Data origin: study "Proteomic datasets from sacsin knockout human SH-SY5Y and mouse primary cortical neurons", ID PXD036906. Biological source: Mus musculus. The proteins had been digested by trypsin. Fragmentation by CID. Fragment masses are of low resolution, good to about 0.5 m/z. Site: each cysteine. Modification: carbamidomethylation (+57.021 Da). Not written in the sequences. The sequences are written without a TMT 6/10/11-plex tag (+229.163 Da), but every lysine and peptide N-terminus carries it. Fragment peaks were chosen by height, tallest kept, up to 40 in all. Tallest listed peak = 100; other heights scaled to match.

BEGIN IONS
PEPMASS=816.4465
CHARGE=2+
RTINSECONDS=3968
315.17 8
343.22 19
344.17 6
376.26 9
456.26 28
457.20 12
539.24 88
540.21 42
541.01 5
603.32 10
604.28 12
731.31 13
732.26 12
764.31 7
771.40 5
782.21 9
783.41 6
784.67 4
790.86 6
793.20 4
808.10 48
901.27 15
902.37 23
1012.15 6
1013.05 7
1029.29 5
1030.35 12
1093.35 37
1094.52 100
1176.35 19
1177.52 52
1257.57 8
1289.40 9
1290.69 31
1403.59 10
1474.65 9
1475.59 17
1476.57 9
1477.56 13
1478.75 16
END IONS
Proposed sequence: LIFQSCDYK, near certain, 99%
Modifications: only the fixed ones
Monoisotopic mass: 1630.8795 Da
Precursor error: -0.6 ppm
Matched intensity: 43%
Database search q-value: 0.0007
Protein match: Ankyrin repeat and sterile alpha motif domain-containing protein 1B (Anks1b, Q8BIZ1)
Residues: 1054-1062
Organism: Mus musculus
What each peak is:
- 539.24: y2
- 540.21: y2 M+1
- 1093.35: b7
- 456.26: b2
- 343.22: b1
- 1176.35: y7
- 901.27: y5
- 731.31: b4
- 457.20: b2 M+1
- 603.32: b3
- 376.26: y1
- 1289.40: y8
- 315.17: a1
- 1012.15: y6-NH3
- 1029.29: y6